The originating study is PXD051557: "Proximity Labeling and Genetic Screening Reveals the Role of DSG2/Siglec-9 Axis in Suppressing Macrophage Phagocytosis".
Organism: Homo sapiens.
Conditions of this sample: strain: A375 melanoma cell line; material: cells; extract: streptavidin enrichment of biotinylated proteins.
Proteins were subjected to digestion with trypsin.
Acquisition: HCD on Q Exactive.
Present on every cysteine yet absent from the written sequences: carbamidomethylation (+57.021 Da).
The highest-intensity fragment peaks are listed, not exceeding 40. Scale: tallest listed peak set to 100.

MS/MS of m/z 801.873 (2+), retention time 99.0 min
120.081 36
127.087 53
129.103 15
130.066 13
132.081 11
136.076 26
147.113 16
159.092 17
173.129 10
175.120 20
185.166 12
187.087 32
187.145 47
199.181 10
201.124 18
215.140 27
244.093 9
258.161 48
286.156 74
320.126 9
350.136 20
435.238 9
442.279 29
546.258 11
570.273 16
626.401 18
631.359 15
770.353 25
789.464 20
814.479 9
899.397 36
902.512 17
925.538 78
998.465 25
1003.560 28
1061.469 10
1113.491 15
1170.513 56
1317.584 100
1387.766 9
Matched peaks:
y1: 175.12
y4: 570.27
y6: 770.35
y7: 899.40
y8: 998.47
y9: 1113.49
y10: 1170.51
y11: 1317.58
b2: 286.16
a2: 258.16
internal-FGD: 320.13
imm(F): 120.08
imm(Y): 136.08
imm(W): 159.09
Candidates:
  VWFGDVEAETMYR [0.90]
Molecular formula: C73H103N17O22S | Calculated monoisotopic mass: 1601.7184 Da | Matched intensity: 48% | Measured neutral mass: 1601.731 Da | Residues whose order the peaks leave open: V1-W2, A8-E9, T10-Y12